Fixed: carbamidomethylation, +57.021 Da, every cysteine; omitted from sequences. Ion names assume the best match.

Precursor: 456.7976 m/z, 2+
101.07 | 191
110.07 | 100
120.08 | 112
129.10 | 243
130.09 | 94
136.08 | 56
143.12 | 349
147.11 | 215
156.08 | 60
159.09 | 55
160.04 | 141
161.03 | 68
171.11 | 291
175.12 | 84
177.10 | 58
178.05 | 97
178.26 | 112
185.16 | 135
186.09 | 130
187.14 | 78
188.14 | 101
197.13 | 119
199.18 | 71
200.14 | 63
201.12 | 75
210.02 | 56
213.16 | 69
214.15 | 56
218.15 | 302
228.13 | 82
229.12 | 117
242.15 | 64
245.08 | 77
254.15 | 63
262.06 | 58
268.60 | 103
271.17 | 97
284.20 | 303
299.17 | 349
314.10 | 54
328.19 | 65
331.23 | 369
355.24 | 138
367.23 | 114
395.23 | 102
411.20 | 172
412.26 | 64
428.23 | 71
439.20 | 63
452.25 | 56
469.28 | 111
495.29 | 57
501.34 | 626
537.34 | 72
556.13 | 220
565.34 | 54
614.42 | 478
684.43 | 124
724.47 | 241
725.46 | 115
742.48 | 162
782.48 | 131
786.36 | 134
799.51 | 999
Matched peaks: 799.51 (y8), 501.34 (y5), 614.42 (y6), 331.23 (y3), 143.12 (a2), 299.17 (b3), 284.20 (int LGL), 218.15 (y2), 171.11 (b2), 129.10 (y1-H2O), 147.11 (y1), 101.07 (imm. Q), 742.48 (y7), 355.24 (int GLLA), 782.48 (y8-NH3), 186.09 (int GQ), 725.46 (y7-NH3), 469.28 (b5), 395.23 (b4-NH3), 271.17 (a3), 130.09 (y1-NH3), 201.12 (y2-NH3), 242.15 (int QL), 412.26 (b4), 200.14 (y2-H2O), 214.15 (int QL-CO), 565.34 (b6-NH3)
Proposed peptides:
1) LGQLGLLAK: secure, 99%
Modifications: none
Backbone bonds with an ion: 8 of 8
Observed mass: 911.581 Da
Order taken from the database: none

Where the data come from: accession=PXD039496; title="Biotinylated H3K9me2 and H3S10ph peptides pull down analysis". Derived from Mus musculus. Conditions of this sample: strain: EGFP-SSC cell line; material: spermatogonial stem cell lysate; treatment: H3S10ph peptide bait; time: 48 h differentiation co-culture; extract: biotin-streptavidin peptide pull-down, on-bead digest. The proteins had been digested by trypsin. Tandem mass spectra were obtained on Orbitrap Fusion Lumos. Peaks come from MaxQuant's processed lists, in which most multiply charged fragments are given as 1+.